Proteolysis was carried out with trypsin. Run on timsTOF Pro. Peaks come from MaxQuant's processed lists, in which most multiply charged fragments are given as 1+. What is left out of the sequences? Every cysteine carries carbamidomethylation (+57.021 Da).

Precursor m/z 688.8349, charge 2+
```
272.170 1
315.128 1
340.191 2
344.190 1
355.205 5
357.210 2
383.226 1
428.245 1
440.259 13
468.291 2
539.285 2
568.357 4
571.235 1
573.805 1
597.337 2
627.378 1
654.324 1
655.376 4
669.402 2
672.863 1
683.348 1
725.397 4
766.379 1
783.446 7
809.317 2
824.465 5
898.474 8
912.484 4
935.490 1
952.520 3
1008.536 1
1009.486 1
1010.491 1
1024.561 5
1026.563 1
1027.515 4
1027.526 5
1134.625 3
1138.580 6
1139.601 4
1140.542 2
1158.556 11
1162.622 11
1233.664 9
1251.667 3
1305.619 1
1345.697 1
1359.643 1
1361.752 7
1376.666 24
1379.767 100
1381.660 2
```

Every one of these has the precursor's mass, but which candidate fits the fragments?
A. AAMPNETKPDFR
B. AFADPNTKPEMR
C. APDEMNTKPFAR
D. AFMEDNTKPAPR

(D)
b and y ions matched: 1 for A, 2 for B, 1 for C and 10 for D.

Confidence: 99%
Explained peaks: 272.170 = y2, 383.226 = y7-H2O++, 440.259 = y4, 568.357 = y5, 669.402 = y6, 783.446 = y7, 809.317 = b7, 898.474 = y8, 1010.491 = y9-NH3, 1027.515 = y9, 1140.542 = y10-H2O, 1158.556 = y10, 1305.619 = y11, 1376.666 = prec